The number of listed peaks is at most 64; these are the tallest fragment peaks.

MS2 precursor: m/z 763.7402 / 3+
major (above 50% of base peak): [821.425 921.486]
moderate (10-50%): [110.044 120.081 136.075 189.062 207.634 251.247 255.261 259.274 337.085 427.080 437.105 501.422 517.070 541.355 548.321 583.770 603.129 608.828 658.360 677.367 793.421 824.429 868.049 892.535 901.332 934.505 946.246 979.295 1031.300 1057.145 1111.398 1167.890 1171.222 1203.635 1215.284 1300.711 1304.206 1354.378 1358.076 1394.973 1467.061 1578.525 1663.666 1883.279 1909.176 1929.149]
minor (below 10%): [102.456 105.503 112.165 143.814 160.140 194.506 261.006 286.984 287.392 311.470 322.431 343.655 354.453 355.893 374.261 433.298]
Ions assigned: y2 +GK(+229.16) at 433.298 | y3 +D at 548.321 | y4 +E at 677.367 | y5 +F at 824.429 | y6 +P at 921.486 | b4 at 658.360 | b5 +Y at 821.425 | b6 +I at 934.505 | b9-H2O at 1203.635 | immonium F at 120.081 | immonium Y at 136.075
Candidates, best first: {"(+229.16)-LGEEYILSSFPFEDGK(+229.16)": "99%"}
Elemental formula: C101[13C]8H163N19[15N]2O32
Intensity explained: 34%
Bonds covered: 8 of 15
Taxon: Mytilus galloprovincialis
Measured neutral mass: 2288.199 Da

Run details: The sample was prepared from Mytilus galloprovincialis. Recorded for this sample: run type: fraction series; material: gills; mixed conditions: control, solvent control (acetone) and TDCPP 10 µg/L at 7 and 28 days; extract: high pH reversed-phase peptide fraction; fraction: fraction 5. Enzymatic digestion was performed using trypsin. The measurements were made on LTQ Orbitrap Elite.